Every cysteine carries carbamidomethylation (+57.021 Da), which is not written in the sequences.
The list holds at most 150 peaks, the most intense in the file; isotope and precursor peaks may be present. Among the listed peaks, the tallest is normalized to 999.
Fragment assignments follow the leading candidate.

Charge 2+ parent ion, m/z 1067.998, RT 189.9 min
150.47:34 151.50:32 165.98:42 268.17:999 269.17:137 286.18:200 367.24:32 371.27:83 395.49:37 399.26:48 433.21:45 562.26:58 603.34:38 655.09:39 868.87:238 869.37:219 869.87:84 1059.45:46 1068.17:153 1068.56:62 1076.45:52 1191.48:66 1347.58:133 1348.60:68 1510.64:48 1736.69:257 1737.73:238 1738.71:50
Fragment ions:
433.21	y(4)+
562.26	y(5)+ +E
1076.45	y(9)+
1191.48	y(10)+ +D
1347.58	y(12)+ +GV
1510.64	y(13)+ +Y
868.87	y(15)++ +PE
286.18	b(3)+ +ATL
399.26	b(4)+ +L
268.17	b(3)-H2O+
371.27	a(4)+
269.17	b(3)-H2O+ iso1
869.37	y(15)++ iso1
869.87	y(15)++ iso2
Candidate: ATLLPEYGVDQEQEENSGR (confidence 90%)
PTMs: none; Formula: C89H139N25O36; Theoretical neutral mass: 2133.9815 Da; Share of listed intensity explained: 68%; Protein match: Protein HTATIP2 (TRIADDRAFT_55521, B3RV44); Location: 42-60; Order not shown by the fragments: A1-L3, P5-E6, G8-V9, Q11-E14, N16-R19

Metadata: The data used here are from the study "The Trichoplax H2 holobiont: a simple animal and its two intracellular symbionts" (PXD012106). The sample is from Trichoplax sp. H2. Conditions of this sample: material: whole animals. Protease for the digest: trypsin. Setup: Q Exactive, HCD.